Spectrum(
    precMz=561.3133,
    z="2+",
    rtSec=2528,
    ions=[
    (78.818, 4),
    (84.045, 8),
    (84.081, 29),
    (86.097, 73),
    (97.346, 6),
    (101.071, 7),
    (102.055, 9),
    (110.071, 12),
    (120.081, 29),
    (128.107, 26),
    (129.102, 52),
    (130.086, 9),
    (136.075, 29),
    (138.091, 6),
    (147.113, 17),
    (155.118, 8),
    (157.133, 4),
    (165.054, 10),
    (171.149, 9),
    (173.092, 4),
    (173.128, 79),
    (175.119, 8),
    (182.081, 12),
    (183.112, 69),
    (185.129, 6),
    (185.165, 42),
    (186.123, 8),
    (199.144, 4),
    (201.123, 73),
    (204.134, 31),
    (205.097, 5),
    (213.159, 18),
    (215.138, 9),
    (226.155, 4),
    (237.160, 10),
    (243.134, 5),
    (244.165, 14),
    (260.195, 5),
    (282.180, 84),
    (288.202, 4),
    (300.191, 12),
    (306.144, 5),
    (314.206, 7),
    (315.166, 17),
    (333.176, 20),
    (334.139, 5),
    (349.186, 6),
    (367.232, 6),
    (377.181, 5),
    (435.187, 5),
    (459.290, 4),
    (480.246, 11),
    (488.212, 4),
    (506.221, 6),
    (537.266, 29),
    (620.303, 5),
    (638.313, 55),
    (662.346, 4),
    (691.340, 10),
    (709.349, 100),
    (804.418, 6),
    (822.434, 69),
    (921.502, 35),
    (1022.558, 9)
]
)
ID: VTVIATGFEGK [high]
Mods: none; Calculated monoisotopic mass: 1120.6128 Da; Precursor error: -0.7 ppm; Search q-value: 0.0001; Precursor neutral mass: 1120.612 Da; Order taken from the database: none
Ion assignments: {"y1": 147.113, "y2": 204.134, "y3": 333.176, "y4": 480.246, "y5": 537.266, "y6": 638.313, "y7": 709.349, "y8": 822.434, "y9": 921.502, "y10": 1022.558, "b2": 201.123, "b3": 300.191, "y1-H2O": 129.102, "y1-NH3": 130.086, "y2-H2O": 186.123, "y3-H2O": 315.166, "y6-H2O": 620.303, "y7-H2O": 691.340, "y8-H2O": 804.418, "b2-H2O": 183.112, "b3-H2O": 282.180, "a2": 173.128, "int IA-CO": 157.133, "int AT": 173.092, "int IA": 185.129, "int VI-CO": 185.165, "int GF": 205.097, "int VI": 213.159, "int TGF": 306.144, "int TVI": 314.206, "int GFE": 334.139, "int ATGF": 377.181, "int TGFE": 435.187, "Imm-E-H2O": 84.045, "Imm-K-NH3": 84.081, "Imm-L/I": 86.097, "Imm-E": 102.055, "Imm-F": 120.081}

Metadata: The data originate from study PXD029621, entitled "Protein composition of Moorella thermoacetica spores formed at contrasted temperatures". Organism(s): Moorella thermoacetica ATCC 39073. Spores lysed by bead beating, proteins given a short SDS-PAGE migration and in-gel trypsin digestion; nanoLC C18 75-min gradient on a Q Exactive Plus, data-dependent HCD, label-free spectral counting. Sample details: strain: ATCC 39073; material: spores; treatment: sporulation at 55 °C; medium: meat liver agar; extract: total spore protein extract. The digest was prepared with trypsin. Instrument: Exactive Plus (fragmentation by HCD).